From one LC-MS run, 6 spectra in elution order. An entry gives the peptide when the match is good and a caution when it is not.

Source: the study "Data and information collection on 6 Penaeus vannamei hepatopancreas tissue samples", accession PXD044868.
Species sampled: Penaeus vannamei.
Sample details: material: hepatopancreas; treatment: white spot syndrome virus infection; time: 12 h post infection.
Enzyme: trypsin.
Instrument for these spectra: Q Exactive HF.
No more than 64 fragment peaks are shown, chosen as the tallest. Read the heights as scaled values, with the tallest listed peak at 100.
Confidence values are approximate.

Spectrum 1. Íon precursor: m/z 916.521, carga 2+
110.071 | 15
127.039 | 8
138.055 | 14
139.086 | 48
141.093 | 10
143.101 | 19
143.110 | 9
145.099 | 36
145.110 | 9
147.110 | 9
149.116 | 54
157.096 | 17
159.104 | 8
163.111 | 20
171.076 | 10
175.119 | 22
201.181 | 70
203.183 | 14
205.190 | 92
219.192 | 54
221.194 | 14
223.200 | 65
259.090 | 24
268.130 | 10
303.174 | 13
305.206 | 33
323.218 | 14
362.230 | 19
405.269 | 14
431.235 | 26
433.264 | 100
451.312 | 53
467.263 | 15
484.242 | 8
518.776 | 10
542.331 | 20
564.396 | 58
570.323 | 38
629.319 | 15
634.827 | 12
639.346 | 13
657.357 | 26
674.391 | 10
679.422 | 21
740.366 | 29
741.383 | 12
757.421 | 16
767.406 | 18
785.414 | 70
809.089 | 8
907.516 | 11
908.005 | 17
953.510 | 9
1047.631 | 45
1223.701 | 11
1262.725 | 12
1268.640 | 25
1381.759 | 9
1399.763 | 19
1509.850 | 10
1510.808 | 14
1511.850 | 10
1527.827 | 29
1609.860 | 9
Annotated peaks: no assignments
Best match: unassigned
Precursor neutral mass: 1831.027 Da

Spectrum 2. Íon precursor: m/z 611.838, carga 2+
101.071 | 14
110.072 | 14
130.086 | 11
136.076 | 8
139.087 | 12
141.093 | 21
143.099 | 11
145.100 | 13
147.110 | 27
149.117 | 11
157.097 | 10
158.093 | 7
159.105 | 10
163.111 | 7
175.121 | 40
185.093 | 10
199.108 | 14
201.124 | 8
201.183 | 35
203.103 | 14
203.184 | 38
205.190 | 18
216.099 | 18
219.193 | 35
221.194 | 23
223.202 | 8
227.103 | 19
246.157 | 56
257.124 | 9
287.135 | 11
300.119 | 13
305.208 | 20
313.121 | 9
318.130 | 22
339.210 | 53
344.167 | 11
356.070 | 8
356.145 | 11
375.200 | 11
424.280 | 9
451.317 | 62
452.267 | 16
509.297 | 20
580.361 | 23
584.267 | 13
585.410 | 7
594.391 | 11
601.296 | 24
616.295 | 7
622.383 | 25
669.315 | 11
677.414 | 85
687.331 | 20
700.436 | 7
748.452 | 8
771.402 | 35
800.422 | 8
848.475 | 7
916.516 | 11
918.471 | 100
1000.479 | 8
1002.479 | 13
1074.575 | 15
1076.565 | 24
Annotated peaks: 175.121 y1, 246.157 y2, 375.200 y3, 601.296 y5, 771.402 y7, 509.297 b2, 622.383 b3, 848.475 b5, 158.093 y1-NH3, 584.267 y5-NH3, 424.280 a1, 594.391 a3, 356.145 int(PEE)
Best match: [+304.2054]-FGLPEEAR (confident, 99%)
Monoisotopic mass: 1221.6660 Da
Precursor neutral mass: 1221.661 Da

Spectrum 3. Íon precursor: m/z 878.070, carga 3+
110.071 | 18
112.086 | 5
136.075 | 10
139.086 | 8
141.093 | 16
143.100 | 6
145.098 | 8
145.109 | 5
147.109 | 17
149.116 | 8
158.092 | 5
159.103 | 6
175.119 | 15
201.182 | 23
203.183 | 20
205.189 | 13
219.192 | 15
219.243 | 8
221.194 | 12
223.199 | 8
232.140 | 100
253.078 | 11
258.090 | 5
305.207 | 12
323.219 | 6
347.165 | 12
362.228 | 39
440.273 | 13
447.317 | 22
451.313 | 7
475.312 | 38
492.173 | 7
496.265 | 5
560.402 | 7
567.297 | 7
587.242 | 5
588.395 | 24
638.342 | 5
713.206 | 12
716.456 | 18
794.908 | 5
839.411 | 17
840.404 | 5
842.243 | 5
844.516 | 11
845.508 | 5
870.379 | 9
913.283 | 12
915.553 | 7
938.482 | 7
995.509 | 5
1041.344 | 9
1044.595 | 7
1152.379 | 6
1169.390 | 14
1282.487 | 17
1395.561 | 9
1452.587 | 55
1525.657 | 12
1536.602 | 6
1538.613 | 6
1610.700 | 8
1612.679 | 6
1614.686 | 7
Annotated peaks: 587.242 y6, 567.297 b2, 638.342 b3, 839.411 b5, 938.482 b6, 995.509 b7, 110.071 H immonium, 136.075 Y immonium
Best match: [+304.2054]-FDASNVGATDTGYVDVEHGSESA (likely, 70%)
Precursor neutral mass: 2631.188 Da

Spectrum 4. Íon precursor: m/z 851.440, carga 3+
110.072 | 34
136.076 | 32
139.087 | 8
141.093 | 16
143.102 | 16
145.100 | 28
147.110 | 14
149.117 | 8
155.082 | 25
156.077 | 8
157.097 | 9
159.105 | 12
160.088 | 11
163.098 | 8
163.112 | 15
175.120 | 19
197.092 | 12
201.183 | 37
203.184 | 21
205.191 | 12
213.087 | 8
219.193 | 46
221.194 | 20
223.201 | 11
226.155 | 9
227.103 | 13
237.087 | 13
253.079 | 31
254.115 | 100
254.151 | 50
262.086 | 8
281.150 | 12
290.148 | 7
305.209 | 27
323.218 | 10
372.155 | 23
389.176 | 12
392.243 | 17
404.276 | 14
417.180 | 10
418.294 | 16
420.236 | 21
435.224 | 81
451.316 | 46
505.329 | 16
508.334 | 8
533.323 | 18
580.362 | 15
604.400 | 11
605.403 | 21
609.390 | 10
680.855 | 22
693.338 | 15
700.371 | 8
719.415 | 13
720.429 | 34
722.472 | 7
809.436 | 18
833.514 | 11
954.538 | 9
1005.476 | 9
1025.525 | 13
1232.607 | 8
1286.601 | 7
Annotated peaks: 451.316 y1, 580.362 y2, 954.538 y6, 418.294 b1, 533.323 b2, 809.436 b4, 1025.525 b6, 1286.601 b8, 505.329 a2
Best match: [+304.2054]-LDFESEM[+15.9949]NVAAASSSLEK[+304.2054] (probable, 85%)
Monoisotopic mass: 2551.2937 Da
Precursor neutral mass: 2551.298 Da

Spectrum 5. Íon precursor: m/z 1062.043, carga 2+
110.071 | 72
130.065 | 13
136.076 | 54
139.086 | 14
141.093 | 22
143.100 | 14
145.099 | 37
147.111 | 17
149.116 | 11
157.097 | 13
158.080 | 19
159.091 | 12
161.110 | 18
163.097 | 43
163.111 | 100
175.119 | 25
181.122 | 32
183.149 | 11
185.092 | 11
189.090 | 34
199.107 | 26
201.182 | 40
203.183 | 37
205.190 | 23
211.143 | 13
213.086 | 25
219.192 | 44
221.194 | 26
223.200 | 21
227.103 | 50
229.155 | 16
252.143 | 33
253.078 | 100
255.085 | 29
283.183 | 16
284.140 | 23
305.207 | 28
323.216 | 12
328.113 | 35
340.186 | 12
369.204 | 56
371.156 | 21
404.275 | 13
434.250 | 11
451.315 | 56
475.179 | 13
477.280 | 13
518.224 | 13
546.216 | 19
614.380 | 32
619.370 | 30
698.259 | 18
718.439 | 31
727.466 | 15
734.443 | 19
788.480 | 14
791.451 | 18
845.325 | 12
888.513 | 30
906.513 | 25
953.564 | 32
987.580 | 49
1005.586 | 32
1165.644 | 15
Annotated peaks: 619.370 b4, 718.439 b5, 906.513 b7, 1005.586 b8, 888.513 b7-H2O, 987.580 b8-H2O
Best match: [+304.2054]-GTGVVTSVPSDAPDDFAAL (possible, 50%)
Precursor neutral mass: 2122.071 Da

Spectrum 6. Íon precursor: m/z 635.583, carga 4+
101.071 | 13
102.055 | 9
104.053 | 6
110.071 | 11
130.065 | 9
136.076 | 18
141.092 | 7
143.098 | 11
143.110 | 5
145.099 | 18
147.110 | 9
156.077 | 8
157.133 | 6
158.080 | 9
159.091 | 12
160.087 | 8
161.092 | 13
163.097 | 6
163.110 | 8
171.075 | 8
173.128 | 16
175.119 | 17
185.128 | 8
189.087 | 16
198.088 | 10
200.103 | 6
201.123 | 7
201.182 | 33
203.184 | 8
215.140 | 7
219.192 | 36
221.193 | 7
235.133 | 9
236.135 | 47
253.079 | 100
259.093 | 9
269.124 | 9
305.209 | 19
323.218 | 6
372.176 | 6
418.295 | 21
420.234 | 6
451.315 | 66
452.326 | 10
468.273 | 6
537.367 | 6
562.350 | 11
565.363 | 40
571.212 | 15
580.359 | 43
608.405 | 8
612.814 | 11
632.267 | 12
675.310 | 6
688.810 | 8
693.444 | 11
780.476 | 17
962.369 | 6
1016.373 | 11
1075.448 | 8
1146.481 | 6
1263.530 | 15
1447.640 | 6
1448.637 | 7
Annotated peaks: 451.315 y1, 580.359 y2, 693.444 y3, 780.476 y4, 189.087 b2, 1263.530 b11, 632.267 b11^2+, 688.810 b12^2+, 1447.640 b13, 562.350 y2-H2O, 171.075 b2-H2O, 161.092 a2, 101.071 Q immonium, 102.055 E immonium, 110.071 H immonium, 1448.637 b13 isotope
Best match: TSIDAFDHFDNIALAQSLEK[+304.2054] (probable, 90%)
Monoisotopic mass: 2538.2909 Da
Precursor neutral mass: 2538.303 Da